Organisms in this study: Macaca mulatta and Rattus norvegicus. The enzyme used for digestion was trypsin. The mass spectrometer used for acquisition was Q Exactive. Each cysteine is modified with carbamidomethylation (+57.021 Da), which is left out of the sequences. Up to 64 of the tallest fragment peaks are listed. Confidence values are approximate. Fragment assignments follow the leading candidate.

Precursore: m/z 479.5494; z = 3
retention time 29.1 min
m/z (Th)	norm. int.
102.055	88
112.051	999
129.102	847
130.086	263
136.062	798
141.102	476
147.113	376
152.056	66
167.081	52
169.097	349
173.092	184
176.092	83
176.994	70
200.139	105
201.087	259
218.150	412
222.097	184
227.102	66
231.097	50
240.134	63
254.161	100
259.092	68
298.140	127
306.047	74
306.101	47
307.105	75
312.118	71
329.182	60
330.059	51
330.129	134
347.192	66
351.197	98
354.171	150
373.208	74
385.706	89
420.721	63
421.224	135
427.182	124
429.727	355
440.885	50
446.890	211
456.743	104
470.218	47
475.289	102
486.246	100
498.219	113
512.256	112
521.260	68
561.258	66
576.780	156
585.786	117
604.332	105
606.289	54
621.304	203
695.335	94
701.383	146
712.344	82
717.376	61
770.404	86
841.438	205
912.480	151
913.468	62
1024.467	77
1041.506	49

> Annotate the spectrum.
y1 147.113
y2 218.150
y3 347.192
y4 475.289
y5 604.332
y6 701.383
y6(2+) 351.197
b2 169.097
b3 298.140
b4 427.182
b5 498.219
y1-H2O 129.102
y1-NH3 130.086
y2-H2O 200.139
y3-H2O 329.182
y7-H3PO4 770.404
y7-H3PO4(2+) 385.706
y8-H3PO4 841.438
y8-H3PO4(2+) 421.224
y9-H3PO4 912.480
y9-H3PO4(2+) 456.743
y10-H3PO4(2+) 521.260
y11-H3PO4(2+) 585.786
y12-H3PO4(2+) 621.304
b11-H3PO4(2+) 561.258
a2 141.102
parent-H3PO4(3+) 446.890
AE-CO internal 173.092
AE internal 201.087
PE internal 227.102
EE-CO internal 231.097
EE internal 259.092
AEE-H2O internal 312.118
AEE internal 330.129
E immonium 102.055

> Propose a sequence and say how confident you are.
{"PAEEAAS(ph)PEKEAK": "high, 99%"}

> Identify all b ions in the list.
b2, b3, b4 and b5.

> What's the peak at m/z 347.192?
m/z 347.192 represents y3, namely the last 3 residues (EAK), charge 1+.

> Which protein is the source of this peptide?
Neurofilament heavy polypeptide (NEFH, A0A5F7ZGF5, Macaca mulatta), residues 505 to 517; the same sequence is also encoded elsewhere (other genes: 1).

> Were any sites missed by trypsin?
1 missed, following K10.